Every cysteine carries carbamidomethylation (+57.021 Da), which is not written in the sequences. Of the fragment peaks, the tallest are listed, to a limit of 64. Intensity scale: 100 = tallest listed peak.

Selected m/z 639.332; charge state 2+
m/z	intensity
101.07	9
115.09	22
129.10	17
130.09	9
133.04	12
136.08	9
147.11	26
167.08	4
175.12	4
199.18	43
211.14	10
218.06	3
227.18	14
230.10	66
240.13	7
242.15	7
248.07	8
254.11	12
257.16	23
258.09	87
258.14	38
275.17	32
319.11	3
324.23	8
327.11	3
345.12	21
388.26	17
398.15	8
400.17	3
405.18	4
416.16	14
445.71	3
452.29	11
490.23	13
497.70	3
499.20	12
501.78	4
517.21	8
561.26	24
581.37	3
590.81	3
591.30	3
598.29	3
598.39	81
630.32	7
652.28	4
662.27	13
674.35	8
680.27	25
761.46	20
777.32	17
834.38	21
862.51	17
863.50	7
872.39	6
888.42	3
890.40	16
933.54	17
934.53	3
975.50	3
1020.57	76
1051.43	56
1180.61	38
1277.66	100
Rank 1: PCSATYPLIQK - 0.99
Modifications: only the fixed ones | Chemical formula: C57H92N14O17S | Monoisotopic mass: 1276.6486 Da | Intensity explained: 82% | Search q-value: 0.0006 | Neutral mass: 1276.649 Da | Termini: one end was not made by the enzyme | Order not fixed by the main ion series: none
Ions assigned:
101.07	9	Q immonium
115.09	22	unknown
129.10	17	y1-H2O
130.09	9	y1-NH3
133.04	12	C(cam) immonium
136.08	9	Y immonium
147.11	26	y1
167.08	4	unknown
175.12	4	unknown
199.18	43	internal-LI-CO
211.14	10	internal-PL
218.06	3	unknown
227.18	14	internal-LI
230.10	66	a2
240.13	7	unknown
242.15	7	internal-IQ
248.07	8	internal-CS
254.11	12	unknown
257.16	23	y2-H2O
258.09	87	b2
258.14	38	y2-NH3
275.17	32	y2
319.11	3	internal-CSA
324.23	8	internal-PLI
327.11	3	b3-H2O
345.12	21	b3
388.26	17	y3
398.15	8	b4-H2O
400.17	3	unknown
405.18	4	unknown
416.16	14	b4
445.71	3	unknown
452.29	11	internal-PLIQ
490.23	13	unknown
497.70	3	unknown
499.20	12	b5-H2O
501.78	4	y9-H2O++
517.21	8	b5
561.26	24	unknown
581.37	3	y5-NH3
590.81	3	y10++
591.30	3	unknown
598.29	3	unknown
598.39	81	y5
630.32	7	p-H2O++
652.28	4	a6
662.27	13	b6-H2O
674.35	8	unknown
680.27	25	b6
761.46	20	y6
777.32	17	b7
834.38	21	unknown
862.51	17	y7
863.50	7	unknown
872.39	6	b8-H2O
888.42	3	unknown
890.40	16	b8
933.54	17	y8
934.53	3	unknown
975.50	3	unknown
1020.57	76	y9
1051.43	56	unknown
1180.61	38	y10
1277.66	100	p

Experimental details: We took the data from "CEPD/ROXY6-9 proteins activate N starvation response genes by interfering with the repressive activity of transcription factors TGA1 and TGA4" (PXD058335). Sample organism: Arabidopsis thaliana. Roots labeled with 150 µM biotin for 1 h; streptavidin bead enrichment of biotinylated proteins, SDS-PAGE in-gel trypsin digest, C18 StageTip cleanup; nanoLC-MS/MS on Q Exactive HF, DDA top10 HCD. Sample details: strain: Col-0; material: root; treatment: biotin 150 µM, 1 h; extract: streptavidin pull-down of biotinylated proteins. Digestion protease: trypsin. Data acquired on Q Exactive HF. Fragment m/z values are singly charged equivalents where a charge could be assigned, and as recorded otherwise.